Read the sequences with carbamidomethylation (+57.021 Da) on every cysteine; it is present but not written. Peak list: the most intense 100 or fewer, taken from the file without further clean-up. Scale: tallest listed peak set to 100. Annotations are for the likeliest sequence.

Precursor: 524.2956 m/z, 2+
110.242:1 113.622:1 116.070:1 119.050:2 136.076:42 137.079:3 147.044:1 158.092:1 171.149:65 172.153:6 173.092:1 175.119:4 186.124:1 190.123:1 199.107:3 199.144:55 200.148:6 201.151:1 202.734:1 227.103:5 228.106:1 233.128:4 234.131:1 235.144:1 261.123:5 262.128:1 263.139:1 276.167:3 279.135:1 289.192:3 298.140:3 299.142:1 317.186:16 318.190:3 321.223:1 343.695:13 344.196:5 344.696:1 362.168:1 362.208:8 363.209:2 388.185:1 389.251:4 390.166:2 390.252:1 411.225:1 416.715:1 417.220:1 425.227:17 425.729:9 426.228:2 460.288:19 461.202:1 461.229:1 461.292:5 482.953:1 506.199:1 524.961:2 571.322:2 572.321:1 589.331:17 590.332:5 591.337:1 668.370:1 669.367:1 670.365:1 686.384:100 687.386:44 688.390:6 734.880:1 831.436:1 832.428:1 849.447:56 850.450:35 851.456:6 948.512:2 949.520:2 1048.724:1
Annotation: y6 686.384, a2 171.149, y7 849.447, b2 199.144, y6 isotope 687.386, imm Y 136.076, y7 isotope 850.450, y4 460.288, y5 589.331, y7++ 425.227, y6++ 343.695, y7++ isotope 425.729, b3 362.208, b2 isotope 200.148, y7 2nd isotope 851.456, a2 isotope 172.153, y6 2nd isotope 688.390, y5 isotope 590.332, y4 isotope 461.292, y6++ isotope 344.196, int YP 261.123, int PE 227.103, int YP-CO 233.128, y3 389.251, y1 175.119, imm Y isotope 137.079, y2 276.167, int PE-CO 199.107, int PEA 298.140, b3 isotope 363.209, y8 isotope 949.520, y7++ 2nd isotope 426.228, y8 948.512, int YPE 390.166, y5-H2O 571.322, int VY-CO 235.144, int YP-CO isotope 234.131, y7-NH3 832.428, int VY 263.139, y6++ 2nd isotope 344.696, y5 2nd isotope 591.337, y6-H2O 668.370, y5-H2O isotope 572.321, int YP isotope 262.128, int PE isotope 228.106, int PEAL 411.225, y7-H2O 831.436, y3 isotope 390.252, int YPEA 461.202, y7-NH3++ 416.715, y7-NH3++ isotope 417.220, int PEA isotope 299.142, y1-NH3 158.092, b2 2nd isotope 201.151
Assignment: VVYPEALTR 0.99
Modified residues: none; Explained intensity: 94%; Backbone bonds with an ion: 8 of 8; Order not fixed by the main ion series: none

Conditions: Material from Homo sapiens was analysed. MS/MS fragmentation: HCD.